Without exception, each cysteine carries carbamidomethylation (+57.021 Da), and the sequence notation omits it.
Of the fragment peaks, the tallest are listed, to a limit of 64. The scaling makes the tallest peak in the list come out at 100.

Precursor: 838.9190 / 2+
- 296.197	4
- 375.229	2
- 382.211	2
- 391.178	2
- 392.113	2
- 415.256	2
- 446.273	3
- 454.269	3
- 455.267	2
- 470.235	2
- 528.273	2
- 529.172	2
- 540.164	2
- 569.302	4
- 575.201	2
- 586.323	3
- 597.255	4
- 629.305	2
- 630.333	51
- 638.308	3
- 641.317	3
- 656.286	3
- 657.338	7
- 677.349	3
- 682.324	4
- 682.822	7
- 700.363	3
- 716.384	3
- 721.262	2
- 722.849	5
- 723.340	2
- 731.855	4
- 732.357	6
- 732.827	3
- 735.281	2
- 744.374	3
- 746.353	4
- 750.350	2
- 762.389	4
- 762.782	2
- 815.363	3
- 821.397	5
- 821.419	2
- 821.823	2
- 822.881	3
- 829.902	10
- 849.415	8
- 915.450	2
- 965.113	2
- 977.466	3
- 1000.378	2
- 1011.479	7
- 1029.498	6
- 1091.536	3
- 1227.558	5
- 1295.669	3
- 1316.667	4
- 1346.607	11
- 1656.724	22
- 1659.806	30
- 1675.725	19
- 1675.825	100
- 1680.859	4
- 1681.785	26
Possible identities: {"ITVTGNNQSNW[Oxidation]ASIR": "90%"}
Formula: C70H113N23O25
Precursor mass error: -2.6 ppm
Explained intensity: 36%
Cleavages seen: 10 of 14
Protein match: Glycoside hydrolase family 2 sugar binding (Amuc_0290, B2UMS6)
Organism: Akkermansia muciniphila
Measured neutral mass: 1675.823 Da
Interpreted peaks:
375.229 → y3
446.273 → y4
762.389 → y6
849.415 → y7
977.466 → y8
1091.536 → y9
682.324 → y12^2
731.855 → y13^2
415.256 → b4
586.323 → b6
700.363 → b7
915.450 → b9
1029.498 → b10
630.333 → y5-H2O
744.374 → y6-H2O
1346.607 → y12-NH3
722.849 → y13-H2O^2
723.340 → y13-NH3^2
296.197 → b3-H2O
454.269 → b5-H2O
569.302 → b6-NH3
1011.479 → b10-H2O
829.902 → parent-H2O^2
682.822 → y12^2+i
732.357 → y13^2+i

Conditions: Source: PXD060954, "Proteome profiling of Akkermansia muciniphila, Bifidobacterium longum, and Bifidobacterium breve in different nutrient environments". The sample was sourced from Akkermansia muciniphila ATCC BAA-835. The sample: strain: ATCC BAA-835; treatment: monoculture; medium: BHI base medium; material: cell pellet; time: 24 h. Digestion: trypsin. The peptides were measured on timsTOF Pro.